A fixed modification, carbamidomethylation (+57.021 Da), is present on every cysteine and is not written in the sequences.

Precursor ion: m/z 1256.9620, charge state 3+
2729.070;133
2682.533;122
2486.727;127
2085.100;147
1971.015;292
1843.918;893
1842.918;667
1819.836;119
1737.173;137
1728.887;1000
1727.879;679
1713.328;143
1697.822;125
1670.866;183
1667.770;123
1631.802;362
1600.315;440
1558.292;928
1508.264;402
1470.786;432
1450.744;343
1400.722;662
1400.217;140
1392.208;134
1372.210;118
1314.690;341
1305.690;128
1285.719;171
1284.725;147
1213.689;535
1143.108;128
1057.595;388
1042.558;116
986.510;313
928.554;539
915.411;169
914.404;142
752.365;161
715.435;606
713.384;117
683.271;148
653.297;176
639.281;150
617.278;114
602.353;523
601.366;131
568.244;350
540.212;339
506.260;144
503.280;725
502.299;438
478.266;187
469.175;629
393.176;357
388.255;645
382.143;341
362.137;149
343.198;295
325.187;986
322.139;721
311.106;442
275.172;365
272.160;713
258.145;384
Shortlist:
* AISAYMVDTGDTELTVLKSGAEGSSEVENVIVN(deam)LQK, 85%
* something else, 15%
Mods: deamidation on N33 | Molecular formula: C161H266N40O61S | Calculated mass: 3767.8663 Da | Share of listed intensity explained: 57% | Backbone bonds with an ion: 11 of 35 | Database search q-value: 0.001 | Protein's organism: Acetivibrio thermocellus | Neutral mass: 3767.864 Da | Order not fixed by the main ion series: A1-S3, M6-V16, L17-V27, N29-V30, Q35-K36
Fragment annotation: y(2) +QK (275.172), y(3) +L (388.255), y(4) +N(deam) (503.280), y(5) +V (602.353), y(6) +I (715.435), y(8) +NV (928.554), y(9) +E (1057.595), b(3) +AIS (272.160), b(4) +A (343.198), b(5) +Y (506.260), b(16) (1667.770), y(2)-NH3 (258.145), y(18)-H2O (1842.918), y(19)-H2O (1971.015), y(19)-NH3(2+) (986.510), y(20)-H2O(2+) (1042.558), y(22)-NH3(2+) (1143.108), y(25)-NH3(2+) (1314.690), y(26)-NH3(2+) (1372.210), y(27)-H2O(2+) (1400.217), y(27)-NH3(2+) (1400.722), y(28)-H2O(2+) (1450.744), y(29)-H2O(2+) (1508.264), y(30)-NH3(2+) (1558.292), b(4)-H2O (325.187), a(5) (478.266), internal SAY (322.139), y(18)-H2O iso1 (1843.918)

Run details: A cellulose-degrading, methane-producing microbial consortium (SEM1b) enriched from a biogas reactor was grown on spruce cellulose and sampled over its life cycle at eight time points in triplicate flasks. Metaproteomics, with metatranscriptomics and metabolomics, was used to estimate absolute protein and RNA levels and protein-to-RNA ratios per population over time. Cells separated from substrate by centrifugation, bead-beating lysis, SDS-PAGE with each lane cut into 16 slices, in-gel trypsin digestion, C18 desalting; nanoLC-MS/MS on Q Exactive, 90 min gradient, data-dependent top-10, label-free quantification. Sample conditions: organism: SEM1b microbial consortium (Ruminiclostridium thermocellum, Coprothermobacter proteolyticus, Methanothermobacter thermautotrophicus and others); material: cells from culture; medium: spruce cellulose medium; time: 13 h. Proteins were proteolysed with trypsin. Instrument = Q Exactive; fragmentation = HCD.